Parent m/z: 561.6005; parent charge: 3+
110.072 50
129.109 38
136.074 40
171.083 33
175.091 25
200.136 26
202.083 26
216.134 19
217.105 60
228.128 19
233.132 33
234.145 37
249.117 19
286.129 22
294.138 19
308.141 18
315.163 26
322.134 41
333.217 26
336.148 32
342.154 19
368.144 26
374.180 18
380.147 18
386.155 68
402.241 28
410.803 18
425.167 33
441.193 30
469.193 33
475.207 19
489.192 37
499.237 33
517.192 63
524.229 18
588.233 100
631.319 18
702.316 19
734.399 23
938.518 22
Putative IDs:
#1 M[Oxidation]THMAPYTSSNIVSK (fairly confident, 90%)
Mass error: -0.4 ppm
Backbone bonds with an ion: 6 of 14
Protein: Predicted membrane components of an uncharacterized iron-regulated ABC-type transporter SufB (Cgl1564, Q8NQ75)
Residues: 347-361
Residues whose order the peaks leave open: M1-H3, P6-T8, S9-I12, S14-K15
Labelled peaks: imm(H) (110.072), imm(Y) (136.074), y2-H2O+ (216.134), y2+ (234.145), y3+ (333.217), b3-H2O+ (368.144), b3+ (386.155), internal THMA (441.193), b8++ (475.207), b4+ (517.192), b5+ (588.233), y7+ (734.399)

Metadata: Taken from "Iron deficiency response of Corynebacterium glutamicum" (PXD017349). Sample organism: Corynebacterium glutamicum ATCC 13032. The sample: strain: ATCC 13032; genotype: wild type; material: cells; medium: glucose minimal medium; time: late exponential phase; treatment: regular iron; dose: 36 µM iron. Peptides were generated by digestion with trypsin. Note that the instrument was TripleTOF 6600.